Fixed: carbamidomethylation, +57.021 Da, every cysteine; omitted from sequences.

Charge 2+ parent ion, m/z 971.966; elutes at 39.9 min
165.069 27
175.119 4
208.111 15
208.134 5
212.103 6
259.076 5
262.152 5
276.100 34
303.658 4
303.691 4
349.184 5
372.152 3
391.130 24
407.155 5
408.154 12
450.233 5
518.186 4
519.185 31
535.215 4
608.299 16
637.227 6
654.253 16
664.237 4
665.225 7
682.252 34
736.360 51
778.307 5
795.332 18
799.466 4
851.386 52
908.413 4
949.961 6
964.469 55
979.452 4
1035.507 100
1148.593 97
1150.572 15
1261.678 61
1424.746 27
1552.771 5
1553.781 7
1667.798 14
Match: M(+15.99)QDQYILALDQGTTSSR
Reliability: very strong
Elemental formula: C80H131N23O31S | Bond coverage: 14 of 16 | Protein: Glycerol kinase (glpK, A0A0J5XDW6) | Position in protein: 1-17 | Neutral mass: 1941.917 Da | Order taken from the database: M1-Q2, G12-T13
Identified fragments: y1+ = 175.12; b2-CH4SO+ = 212.10; b2-NH3+ = 259.08; y2+ = 262.15; b2+ = 276.10; y3+ = 349.18; int. QDQ = 372.15; b3+ = 391.13; int. DQY = 407.16; y4+ = 450.23; b4+ = 519.19; int. QDQY = 535.22; y6+ = 608.30; a5+ = 654.25; b5-H2O+ = 664.24; b5-NH3+ = 665.23; b5+ = 682.25; y7+ = 736.36; b6-NH3+ = 778.31; b6+ = 795.33; y8+ = 851.39; b7+ = 908.41; y9+ = 964.47; b8+ = 979.45; y10+ = 1035.51; y11+ = 1148.59; y12+ = 1261.68; y13+ = 1424.75; y14+ = 1552.77; y14+ iso1 = 1553.78; y15+ = 1667.80

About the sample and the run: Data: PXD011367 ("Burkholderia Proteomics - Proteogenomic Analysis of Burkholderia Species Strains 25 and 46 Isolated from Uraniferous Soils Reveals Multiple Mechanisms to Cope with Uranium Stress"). Sample organism: Burkholderia sp. H5.7(2011). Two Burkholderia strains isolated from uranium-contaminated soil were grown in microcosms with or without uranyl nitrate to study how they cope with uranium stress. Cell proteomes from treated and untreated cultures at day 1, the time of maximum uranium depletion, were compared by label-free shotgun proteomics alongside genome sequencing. Recorded for this sample: strain: SRS-46; genome: SAMN08567954; material: cells; treatment: uranyl nitrate; dose: 1000 µM uranium; time: 1 day; medium: 4 M medium with 0.04% yeast extract. The proteins had been digested by trypsin. Instrument for these spectra: Q Exactive.